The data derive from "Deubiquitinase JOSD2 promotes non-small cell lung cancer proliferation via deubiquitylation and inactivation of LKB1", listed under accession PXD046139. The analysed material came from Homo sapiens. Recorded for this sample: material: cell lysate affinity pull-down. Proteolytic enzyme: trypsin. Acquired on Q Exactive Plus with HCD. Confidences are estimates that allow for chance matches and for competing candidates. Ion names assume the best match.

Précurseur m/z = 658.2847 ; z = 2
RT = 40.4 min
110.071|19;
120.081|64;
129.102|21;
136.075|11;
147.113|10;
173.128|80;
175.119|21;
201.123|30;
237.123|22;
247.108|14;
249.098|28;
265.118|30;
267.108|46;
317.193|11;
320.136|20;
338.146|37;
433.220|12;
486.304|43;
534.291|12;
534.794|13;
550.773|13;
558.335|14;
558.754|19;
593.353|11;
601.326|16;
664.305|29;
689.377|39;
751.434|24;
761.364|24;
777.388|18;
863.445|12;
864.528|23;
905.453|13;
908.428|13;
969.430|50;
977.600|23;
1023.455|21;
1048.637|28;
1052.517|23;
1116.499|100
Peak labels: {"y1+ +R": 175.119, "y4+ +PLT": 486.304, "y5+ +D": 601.326, "y6+ +C[Carbamidomethyl]": 761.364, "y7+ +F": 908.428, "y8+ +D": 1023.455, "a2+": 265.118, "imm(F)": 120.081, "imm(Y)": 136.075}
Candidates, best first:
- EYDFC[Carbamidomethyl]DPLTR (confidence 99%)
Modifications: carbamidomethylation on C5; Molecular formula: C57H82N14O20S; Monoisotopic mass: 1314.5551 Da; Share of listed intensity explained: 23%; Backbone bonds with an ion: 6 of 9; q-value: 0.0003; Precursor neutral mass: 1314.555 Da